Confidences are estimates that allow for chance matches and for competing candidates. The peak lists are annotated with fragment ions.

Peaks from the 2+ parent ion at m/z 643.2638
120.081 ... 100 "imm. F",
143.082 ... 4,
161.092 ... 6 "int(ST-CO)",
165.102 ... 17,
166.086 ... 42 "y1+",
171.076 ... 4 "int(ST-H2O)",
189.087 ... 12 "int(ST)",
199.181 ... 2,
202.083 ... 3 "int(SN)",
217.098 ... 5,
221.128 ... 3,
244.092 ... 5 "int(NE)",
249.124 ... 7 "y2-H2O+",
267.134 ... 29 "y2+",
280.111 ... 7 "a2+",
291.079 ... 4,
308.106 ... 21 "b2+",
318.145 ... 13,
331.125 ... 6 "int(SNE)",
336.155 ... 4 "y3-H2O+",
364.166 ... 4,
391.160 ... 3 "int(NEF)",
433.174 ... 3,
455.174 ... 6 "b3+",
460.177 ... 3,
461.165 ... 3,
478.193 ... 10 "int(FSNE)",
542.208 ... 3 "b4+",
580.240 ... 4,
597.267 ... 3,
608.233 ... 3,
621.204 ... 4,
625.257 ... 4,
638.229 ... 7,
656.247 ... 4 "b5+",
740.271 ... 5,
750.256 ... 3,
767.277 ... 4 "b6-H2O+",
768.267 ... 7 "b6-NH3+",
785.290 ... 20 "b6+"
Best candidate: FC[+57.0215]FSNEFSTF
Confidence in the match: very high
Monoisotopic mass: 1284.5121 Da
Precursor error: +0.7 ppm
Matched intensity: 76%
Backbone bonds with an ion: 7 of 9
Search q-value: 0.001
Peptide ends: one end was not made by the enzyme
Order not shown by the fragments: F1-C2, F7-S8

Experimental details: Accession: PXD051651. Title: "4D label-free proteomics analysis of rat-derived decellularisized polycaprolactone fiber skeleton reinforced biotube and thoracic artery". Species sampled: Rattus norvegicus. Decellularized scaffolds trypsin-digested; peptides separated on EASY-nLC 1000 nano-UHPLC, NSI ionization, analysed label-free (4D) on Orbitrap Exploris 480. Sample details: material: decellularized polycaprolactone fiber reinforced biotube. Cleaved with trypsin. MS/MS fragmentation: HCD.